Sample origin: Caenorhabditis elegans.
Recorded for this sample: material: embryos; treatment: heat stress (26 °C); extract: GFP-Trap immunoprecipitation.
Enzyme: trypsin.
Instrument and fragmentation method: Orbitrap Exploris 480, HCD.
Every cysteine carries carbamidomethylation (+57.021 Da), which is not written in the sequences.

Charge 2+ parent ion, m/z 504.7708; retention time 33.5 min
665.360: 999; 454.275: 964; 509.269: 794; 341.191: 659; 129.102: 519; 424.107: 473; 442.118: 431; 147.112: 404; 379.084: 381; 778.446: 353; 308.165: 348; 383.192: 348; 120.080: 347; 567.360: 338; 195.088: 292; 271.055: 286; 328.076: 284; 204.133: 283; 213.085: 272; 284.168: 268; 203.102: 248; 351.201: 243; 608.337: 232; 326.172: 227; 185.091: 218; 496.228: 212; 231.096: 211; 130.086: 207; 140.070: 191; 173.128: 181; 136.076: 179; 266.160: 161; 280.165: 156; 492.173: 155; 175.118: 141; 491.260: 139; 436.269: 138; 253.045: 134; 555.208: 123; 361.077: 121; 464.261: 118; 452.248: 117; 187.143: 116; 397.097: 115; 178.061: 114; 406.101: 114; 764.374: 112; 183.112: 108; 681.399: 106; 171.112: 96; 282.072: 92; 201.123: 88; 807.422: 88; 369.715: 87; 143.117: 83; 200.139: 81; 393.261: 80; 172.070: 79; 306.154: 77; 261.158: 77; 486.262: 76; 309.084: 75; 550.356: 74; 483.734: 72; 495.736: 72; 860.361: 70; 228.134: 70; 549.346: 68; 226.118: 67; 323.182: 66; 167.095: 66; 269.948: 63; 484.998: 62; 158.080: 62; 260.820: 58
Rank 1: ETLGVGTFGK
Match probability: 99%
Next best: nothing close
Modifications: none | Elemental formula: C45H73N11O15 | Precursor mass error: -1.7 ppm | Explained intensity: 38% | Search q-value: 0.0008 | Source protein: 5'-AMP-activated protein kinase catalytic subunit alpha-2 (aak-2, Q95ZQ4) | Protein positions: 91-100 | Species: Caenorhabditis elegans | Neutral mass: 1007.527 Da | Residues the ladder does not order: E1-T2
Labelled peaks:
665.360,y7
509.269,y5
129.102,y1-18
147.112,y1
778.446,y8
383.192,b4-18
120.080,imm F
204.133,y2
213.085,b2-18
203.102,a2
351.201,y3
608.337,y6
326.172,b3-18
231.096,b2
130.086,y1-17
491.260,y5-18
452.248,y4